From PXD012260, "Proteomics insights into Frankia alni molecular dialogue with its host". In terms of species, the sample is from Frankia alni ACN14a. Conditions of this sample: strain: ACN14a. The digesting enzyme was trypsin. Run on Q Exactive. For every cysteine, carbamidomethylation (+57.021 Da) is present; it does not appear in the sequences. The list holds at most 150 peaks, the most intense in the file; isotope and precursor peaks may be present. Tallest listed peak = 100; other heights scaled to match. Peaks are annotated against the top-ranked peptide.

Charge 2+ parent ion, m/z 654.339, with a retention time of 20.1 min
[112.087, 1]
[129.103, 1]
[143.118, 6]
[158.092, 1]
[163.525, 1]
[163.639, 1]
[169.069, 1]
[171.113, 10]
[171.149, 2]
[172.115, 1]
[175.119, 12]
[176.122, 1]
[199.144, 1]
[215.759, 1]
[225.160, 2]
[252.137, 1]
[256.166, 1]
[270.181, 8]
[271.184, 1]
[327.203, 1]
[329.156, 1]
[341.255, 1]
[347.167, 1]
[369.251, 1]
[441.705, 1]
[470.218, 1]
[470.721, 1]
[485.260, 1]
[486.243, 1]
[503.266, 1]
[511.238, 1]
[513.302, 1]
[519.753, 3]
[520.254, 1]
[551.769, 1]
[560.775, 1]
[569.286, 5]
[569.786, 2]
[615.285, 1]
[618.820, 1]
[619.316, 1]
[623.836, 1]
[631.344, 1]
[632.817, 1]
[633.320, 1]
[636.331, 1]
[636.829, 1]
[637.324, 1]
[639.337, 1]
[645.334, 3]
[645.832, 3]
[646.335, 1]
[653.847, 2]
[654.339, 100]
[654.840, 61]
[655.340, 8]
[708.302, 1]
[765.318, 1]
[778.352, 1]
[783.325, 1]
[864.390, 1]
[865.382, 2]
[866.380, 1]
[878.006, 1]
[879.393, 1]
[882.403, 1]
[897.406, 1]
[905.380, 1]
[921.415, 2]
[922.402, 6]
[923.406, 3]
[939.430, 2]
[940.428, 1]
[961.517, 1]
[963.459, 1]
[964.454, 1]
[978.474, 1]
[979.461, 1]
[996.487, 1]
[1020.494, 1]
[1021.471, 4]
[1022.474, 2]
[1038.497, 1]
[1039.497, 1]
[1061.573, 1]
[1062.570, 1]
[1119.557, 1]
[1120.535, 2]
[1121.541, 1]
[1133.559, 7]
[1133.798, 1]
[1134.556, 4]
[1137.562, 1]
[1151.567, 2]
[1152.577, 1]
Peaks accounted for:
imm(R-NH3): 112.087
a2: 143.118
y1-NH3: 158.092
b2: 171.113
internal VV-CO: 171.149
b2 isotope: 172.115
y1: 175.119
y1 isotope: 176.122
internal VV: 199.144
internal VVG: 256.166
b3: 270.181
b3 isotope: 271.184
y3-H2O: 329.156
a4: 341.255
y3: 347.167
b4: 369.251
y7++: 441.705
y8++: 470.218
y8++ isotope: 470.721
y4-H2O: 485.260
y4-NH3: 486.243
y4: 503.266
y9-NH3++: 511.238
b6: 513.302
y9++: 519.753
y9++ isotope: 520.254
y10-NH3++: 560.775
y10++: 569.286
y10++ isotope: 569.786
y5-NH3: 615.285
y11++: 618.820
y11++ isotope: 619.316
precursor-H2O++: 645.334
precursor-H2O++ isotope: 645.832
precursor-H2O++ 2nd isotope: 646.335
precursor++: 654.339
precursor++ isotope: 654.840
precursor++ 2nd isotope: 655.340
y6-NH3: 778.352
y7-H2O: 864.390
y7-NH3: 865.382
y7-NH3 isotope: 866.380
y7: 882.403
y8-H2O: 921.415
y8-NH3: 922.402
y8-NH3 isotope: 923.406
y8: 939.430
y8 isotope: 940.428
b9: 961.517
y9-H2O: 1020.494
y9-NH3: 1021.471
y9-NH3 isotope: 1022.474
y9: 1038.497
y9 isotope: 1039.497
y10-H2O: 1119.557
y10-NH3: 1120.535
y10-NH3 isotope: 1121.541
b11: 1133.559
b11 isotope: 1134.556
y10: 1137.562
Proposed peptides:
1. AVVVGSYERGDR | high, 99%
Modifications: none
Calculated mass: 1306.6630 Da
Matched intensity: 94%
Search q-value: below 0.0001
Taxon: Frankia alni